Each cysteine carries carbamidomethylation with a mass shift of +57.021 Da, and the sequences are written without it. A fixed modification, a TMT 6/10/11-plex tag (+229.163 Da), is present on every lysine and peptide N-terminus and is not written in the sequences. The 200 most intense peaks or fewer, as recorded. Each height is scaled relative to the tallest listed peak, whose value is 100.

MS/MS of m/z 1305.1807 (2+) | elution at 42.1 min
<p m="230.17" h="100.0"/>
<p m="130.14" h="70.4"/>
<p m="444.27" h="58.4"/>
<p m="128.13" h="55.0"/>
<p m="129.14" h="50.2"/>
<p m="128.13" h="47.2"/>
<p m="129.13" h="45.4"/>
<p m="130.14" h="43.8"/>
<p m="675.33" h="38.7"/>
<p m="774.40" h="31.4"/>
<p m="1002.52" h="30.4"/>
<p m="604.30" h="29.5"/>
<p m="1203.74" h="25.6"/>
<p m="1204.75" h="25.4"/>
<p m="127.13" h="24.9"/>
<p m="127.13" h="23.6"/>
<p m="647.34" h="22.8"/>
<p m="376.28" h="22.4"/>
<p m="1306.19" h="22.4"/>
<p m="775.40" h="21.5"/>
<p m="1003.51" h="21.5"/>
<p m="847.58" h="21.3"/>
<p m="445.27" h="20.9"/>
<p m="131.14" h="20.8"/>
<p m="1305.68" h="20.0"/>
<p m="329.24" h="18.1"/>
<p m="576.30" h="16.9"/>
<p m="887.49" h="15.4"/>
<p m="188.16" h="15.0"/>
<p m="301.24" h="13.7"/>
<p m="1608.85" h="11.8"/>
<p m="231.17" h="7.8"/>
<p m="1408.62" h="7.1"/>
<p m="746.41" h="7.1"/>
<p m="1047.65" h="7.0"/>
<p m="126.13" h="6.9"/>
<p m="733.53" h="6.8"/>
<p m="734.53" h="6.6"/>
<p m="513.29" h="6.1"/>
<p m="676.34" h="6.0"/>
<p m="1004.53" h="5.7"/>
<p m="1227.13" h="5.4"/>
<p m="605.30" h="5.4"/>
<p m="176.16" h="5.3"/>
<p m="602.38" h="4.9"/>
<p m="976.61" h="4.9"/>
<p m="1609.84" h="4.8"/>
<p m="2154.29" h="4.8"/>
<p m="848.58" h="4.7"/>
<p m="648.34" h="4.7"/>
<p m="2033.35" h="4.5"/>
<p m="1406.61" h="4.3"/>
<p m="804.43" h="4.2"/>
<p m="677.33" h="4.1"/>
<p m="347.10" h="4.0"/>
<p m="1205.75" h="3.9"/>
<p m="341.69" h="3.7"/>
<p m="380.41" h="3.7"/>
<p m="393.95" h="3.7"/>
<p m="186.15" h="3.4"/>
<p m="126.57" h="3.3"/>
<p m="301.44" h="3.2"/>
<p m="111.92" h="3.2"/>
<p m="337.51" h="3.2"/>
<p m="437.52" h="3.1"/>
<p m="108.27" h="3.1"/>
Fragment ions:
* 230.17 = intact tag
* 130.14 = reporter ion
* 444.27 = b2
* 128.13 = reporter ion
* 129.14 = reporter ion
* 128.13 = reporter ion
* 129.13 = reporter ion
* 130.14 = reporter ion
* 675.33 = b4
* 774.40 = b5
* 1002.52 = b7
* 604.30 = b3
* 1203.74 = y7
* 1204.75 = y7 iso1
* 127.13 = reporter ion
* 127.13 = reporter ion
* 647.34 = a4
* 376.28 = y1
* 775.40 = b5 iso1
* 1003.51 = b7 iso1
* 847.58 = y3
* 445.27 = b2 iso1
* 131.14 = reporter ion
* 329.24 = b1
* 576.30 = a3
* 887.49 = b6
* 301.24 = a1
* 231.17 = intact tag iso1
* 746.41 = a5
* 1047.65 = y5
* 126.13 = reporter ion
* 733.53 = y2
* 676.34 = b4 iso1
* 1004.53 = b7 iso2
* 605.30 = b3 iso1
* 976.61 = y4
* 848.58 = y3 iso1
* 648.34 = a4 iso1
* 1406.61 = b10
* 804.43 = y10(2+)
* 677.33 = b4 iso2
* 347.10 = internal-DCA
* 1205.75 = y7 iso2
Putative IDs:
- VDCAVLDCEDGVAENKK | almost certain
Modified residues: only the fixed ones; Molecular formula: C101[13C]12H188N25[15N]3O37S2; Calculated monoisotopic mass: 2608.3445 Da; Intensity explained: 87%; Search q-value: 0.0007; Observed mass: 2608.347 Da; Order taken from the database: C8-D10, G11-V12

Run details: Derived from Mus musculus. Conditions of this sample: strain: C57BL/6 background; material: tibialis anterior muscle; health: mixed: healthy and Duchenne muscular dystrophy models; time: 16 weeks of age; multiplexed genotypes: wild type, mdx, mdx52 (3 mice each); fraction: IEF fraction 25. Proteins were subjected to digestion with trypsin. Spectra from Q Exactive, fragmentation method HCD.